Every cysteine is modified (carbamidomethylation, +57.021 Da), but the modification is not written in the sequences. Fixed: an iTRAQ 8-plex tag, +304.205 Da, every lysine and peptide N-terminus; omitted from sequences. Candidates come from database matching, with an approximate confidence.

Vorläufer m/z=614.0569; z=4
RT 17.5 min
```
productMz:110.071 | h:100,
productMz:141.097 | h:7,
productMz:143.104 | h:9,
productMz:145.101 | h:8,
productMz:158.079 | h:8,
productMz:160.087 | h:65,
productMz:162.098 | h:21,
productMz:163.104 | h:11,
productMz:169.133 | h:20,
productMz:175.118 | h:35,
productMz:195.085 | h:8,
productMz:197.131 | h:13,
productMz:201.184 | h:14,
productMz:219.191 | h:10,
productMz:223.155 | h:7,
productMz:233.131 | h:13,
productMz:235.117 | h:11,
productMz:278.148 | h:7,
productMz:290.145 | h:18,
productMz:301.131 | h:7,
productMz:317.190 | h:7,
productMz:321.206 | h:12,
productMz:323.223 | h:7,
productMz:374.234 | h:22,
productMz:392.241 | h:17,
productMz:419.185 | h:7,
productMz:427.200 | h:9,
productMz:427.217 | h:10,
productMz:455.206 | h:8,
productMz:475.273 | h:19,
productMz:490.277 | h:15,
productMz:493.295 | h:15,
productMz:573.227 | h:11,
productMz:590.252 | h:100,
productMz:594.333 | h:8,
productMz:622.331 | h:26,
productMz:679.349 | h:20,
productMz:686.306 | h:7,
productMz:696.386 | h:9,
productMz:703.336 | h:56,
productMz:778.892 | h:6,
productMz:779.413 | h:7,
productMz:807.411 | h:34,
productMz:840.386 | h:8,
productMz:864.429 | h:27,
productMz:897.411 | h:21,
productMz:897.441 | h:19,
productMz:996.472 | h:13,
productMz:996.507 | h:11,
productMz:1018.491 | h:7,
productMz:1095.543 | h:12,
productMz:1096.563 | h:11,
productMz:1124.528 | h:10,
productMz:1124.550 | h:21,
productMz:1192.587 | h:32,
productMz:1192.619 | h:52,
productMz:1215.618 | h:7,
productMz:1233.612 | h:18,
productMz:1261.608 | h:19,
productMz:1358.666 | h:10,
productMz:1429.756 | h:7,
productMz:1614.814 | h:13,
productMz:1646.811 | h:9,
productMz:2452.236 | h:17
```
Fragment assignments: 110.071 (immonium H), 175.118 (y(1)), 195.085 (int GH), 235.117 (int HP), 290.145 (y(2)), 301.131 (int YH), 392.241 (b(1)), 419.185 (y(3)), 475.273 (b(2)-H2O), 490.277 (int PVVGH), 493.295 (b(2)), 573.227 (y(5)-NH3), 590.252 (y(5)), 594.333 (a(3)), 622.331 (b(3)), 679.349 (b(4)), 686.306 (y(6)-NH3), 703.336 (y(6)), 778.892 (b(12) 2+), 779.413 (a(5)), 807.411 (b(5)), 840.386 (y(7)), 864.429 (b(6)), 897.411 (y(8)), 996.472 (y(9)), 1095.543 (y(10)), 1124.550 (b(8)), 1192.619 (y(11)), 1233.612 (a(9)), 1261.608 (b(9)), 1358.666 (b(10)), 1646.811 (y(15))
Match: STEGQGPYHPVVGHIGNEDR
Estimated confidence: 0.99
Modifications: only the fixed ones | Monoisotopic mass: 2452.2038 Da | Precursor mass error: -2.2 ppm | Share of listed intensity explained: 63% | Bond coverage: 17 of 19 | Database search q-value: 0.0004 | Source protein: Cordon-bleu protein-like 1 (Cobll1, Q3UMF0) | Species: Mus musculus | Observed mass: 2452.198 Da

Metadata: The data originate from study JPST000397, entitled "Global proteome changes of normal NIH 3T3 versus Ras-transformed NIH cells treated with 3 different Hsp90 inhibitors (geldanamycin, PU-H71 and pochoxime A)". Origin (species): Mus musculus. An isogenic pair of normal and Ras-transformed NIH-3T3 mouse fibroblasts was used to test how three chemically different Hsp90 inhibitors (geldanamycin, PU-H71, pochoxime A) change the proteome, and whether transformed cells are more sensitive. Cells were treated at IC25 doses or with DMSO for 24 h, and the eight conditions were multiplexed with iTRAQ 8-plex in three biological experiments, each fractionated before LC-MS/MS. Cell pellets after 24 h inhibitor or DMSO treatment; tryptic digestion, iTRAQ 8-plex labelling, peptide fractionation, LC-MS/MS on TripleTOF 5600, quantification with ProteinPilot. Conditions of this sample: material: cultured fibroblast cells; time: 24 h treatment; medium: DMEM with 10% fetal bovine serum; mixed in run: normal NIH-3T3 and Ras-transformed NIH-3T3 cells treated with vehicle (DMSO), geldanamycin, PU-H71 or pochoxime A. Enzyme: trypsin. The experiment used TripleTOF 5600 as its mass spectrometer.